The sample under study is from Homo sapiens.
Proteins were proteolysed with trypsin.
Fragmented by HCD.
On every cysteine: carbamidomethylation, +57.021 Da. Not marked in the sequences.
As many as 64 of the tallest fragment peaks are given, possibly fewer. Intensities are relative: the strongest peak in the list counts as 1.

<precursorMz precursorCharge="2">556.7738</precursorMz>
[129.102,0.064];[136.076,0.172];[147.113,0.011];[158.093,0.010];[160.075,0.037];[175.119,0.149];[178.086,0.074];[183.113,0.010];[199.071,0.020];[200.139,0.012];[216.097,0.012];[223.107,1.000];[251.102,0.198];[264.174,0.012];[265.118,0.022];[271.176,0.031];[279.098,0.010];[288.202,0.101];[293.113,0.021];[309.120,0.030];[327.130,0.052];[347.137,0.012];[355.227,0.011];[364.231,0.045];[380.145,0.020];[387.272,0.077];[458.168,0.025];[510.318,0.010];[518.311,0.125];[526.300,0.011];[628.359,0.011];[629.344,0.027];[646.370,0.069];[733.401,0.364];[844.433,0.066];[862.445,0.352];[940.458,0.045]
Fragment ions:
175.119 → y1
288.202 → y2
387.272 → y3
518.311 → y4
646.370 → y5
733.401 → y6
862.445 → y7
251.102 → b2
380.145 → b3
158.093 → y1-NH3
271.176 → y2-NH3
629.344 → y5-NH3
844.433 → y7-H2O
223.107 → a2
216.097 → int. SQ
265.118 → int. YE-CO
293.113 → int. YE
347.137 → int. SQM
136.076 → Imm-Y
Peptide matches:
1. SYESQMVIR 99%
Mods: none | Bond coverage: 7 of 8 | Precursor neutral mass: 1111.533 Da